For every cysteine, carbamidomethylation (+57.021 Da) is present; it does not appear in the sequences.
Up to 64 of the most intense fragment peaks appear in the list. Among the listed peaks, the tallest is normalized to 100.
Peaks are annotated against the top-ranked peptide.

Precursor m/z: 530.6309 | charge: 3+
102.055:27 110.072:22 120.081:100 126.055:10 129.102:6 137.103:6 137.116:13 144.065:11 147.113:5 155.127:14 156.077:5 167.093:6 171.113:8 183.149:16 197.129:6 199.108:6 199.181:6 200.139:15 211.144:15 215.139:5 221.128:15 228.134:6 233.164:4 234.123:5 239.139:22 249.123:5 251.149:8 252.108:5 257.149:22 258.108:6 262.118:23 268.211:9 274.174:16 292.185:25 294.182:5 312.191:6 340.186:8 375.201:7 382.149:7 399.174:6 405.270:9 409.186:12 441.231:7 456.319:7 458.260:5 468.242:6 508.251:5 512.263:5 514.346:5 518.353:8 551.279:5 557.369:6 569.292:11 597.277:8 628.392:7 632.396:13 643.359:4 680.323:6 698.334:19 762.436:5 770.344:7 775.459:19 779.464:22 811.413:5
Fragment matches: y1 +K(+8) = 155.127, y2 +H = 292.185, y3 +L = 405.270, y4 +L = 518.353, y5 +N = 632.396, y6 +F = 779.464, b2 +TP = 199.108, b3 +L = 312.191, b4 +E = 441.231, b5 +Q = 569.292, b6 +E = 698.334, b7 +I = 811.413, y1-H2O = 137.116, y2-H2O = 274.174, y6-NH3 = 762.436, b3-H2O = 294.182, b5-H2O = 551.279, b6-H2O = 680.323, a2 = 171.113, PL-CO internal = 183.149, NL-CO internal = 200.139, PL internal = 211.144, NL internal = 228.134, FN-CO internal = 234.123, LH internal = 251.149, EQ internal = 258.108, FN internal = 262.118, PLE internal = 340.186, IFN internal = 375.201, PLEQ internal = 468.242, immonium E = 102.055, immonium H = 110.072, immonium F = 120.081
First choice: TPLEQEIFNLLHK(+8), probability 0.98
Modified residues: a heavy SILAC label on K13 | Elemental formula: C67[13C]6H116N16[15N]2O21 | Calculated mass: 1588.8704 Da | Bonds covered: 11 of 12 | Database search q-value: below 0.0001 | Observed mass: 1588.871 Da | Order not fixed by the main ion series: T1-P2

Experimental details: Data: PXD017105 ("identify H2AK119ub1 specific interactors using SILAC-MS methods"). Sample species: Homo sapiens. Sample details: strain: HEK293T; material: nuclear extract pull-down; extract: mononucleosome pull-down, in-gel digest; bait: H2AK119ub1 mononucleosome and unmodified H2A mononucleosome mixed. Proteolytic enzyme: trypsin. These are HCD spectra acquired on Q Exactive.